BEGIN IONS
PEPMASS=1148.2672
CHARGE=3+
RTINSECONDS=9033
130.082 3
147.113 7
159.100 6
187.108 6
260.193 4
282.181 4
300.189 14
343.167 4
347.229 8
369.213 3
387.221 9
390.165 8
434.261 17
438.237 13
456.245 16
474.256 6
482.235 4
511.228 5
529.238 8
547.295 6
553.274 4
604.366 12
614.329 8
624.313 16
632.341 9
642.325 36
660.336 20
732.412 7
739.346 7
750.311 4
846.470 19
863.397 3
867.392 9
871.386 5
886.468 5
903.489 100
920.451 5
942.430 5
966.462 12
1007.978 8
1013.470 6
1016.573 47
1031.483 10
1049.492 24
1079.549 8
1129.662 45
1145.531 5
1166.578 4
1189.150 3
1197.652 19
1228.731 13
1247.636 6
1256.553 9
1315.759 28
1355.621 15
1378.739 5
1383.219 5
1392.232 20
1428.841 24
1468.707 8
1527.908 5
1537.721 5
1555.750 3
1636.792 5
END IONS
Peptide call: SVISSWPYEPQQQAADQVLSVLLGNQGLSSIK
Probability correct: 0.99
Could also be: none
Mods: none
Elemental formula: C153H244N40O50
Precursor mass error: +0.5 ppm
Intensity explained: 74%
Backbone bonds with an ion: 19 of 31
Neutral mass: 3441.780 Da
Order not shown by the fragments: S1-V2, P7-Y8, P10-Q17, N25-Q26, G27-L28, S30-I31
Peak identities:
y_1	147.113
b_2	187.108
b_3-18	282.181
b_3	300.189
y_3	347.229
b_4-18	369.213
b_4	387.221
int. PYE	390.165
y_4	434.261
b_5-18	456.245
b_5	474.256
int. PQQQ	482.235
int. PQQQA	553.274
y_6	604.366
int. PQQQAA	624.313
a_6	632.341
b_6-18	642.325
b_6	660.336
y_8	846.470
y_9-17	886.468
y_9	903.489
b_8	920.451
y_10	1016.573
b_9-18	1031.483
b_9	1049.492
y_11	1129.662
y_23-17^2+	1189.150
y_23^2+	1197.652
y_12	1228.731
y_13	1315.759
y_26-18^2+	1383.219
y_26^2+	1392.232
y_14	1428.841
y_15	1527.908

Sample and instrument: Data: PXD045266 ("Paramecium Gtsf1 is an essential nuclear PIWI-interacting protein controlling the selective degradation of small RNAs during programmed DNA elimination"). The sample was obtained from Paramecium triaurelia. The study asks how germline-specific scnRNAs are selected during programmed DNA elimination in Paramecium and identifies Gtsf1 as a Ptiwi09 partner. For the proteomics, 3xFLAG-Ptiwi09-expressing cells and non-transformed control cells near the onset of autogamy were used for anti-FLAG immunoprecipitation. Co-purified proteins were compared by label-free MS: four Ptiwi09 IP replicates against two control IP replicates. The sample: strain: 51; material: whole cells; time: about 1.5 h before onset of autogamy; extract: anti-FLAG immunoprecipitation. Enzymatic digestion was performed using trypsin. Tandem mass spectra were obtained on LTQ Orbitrap Elite.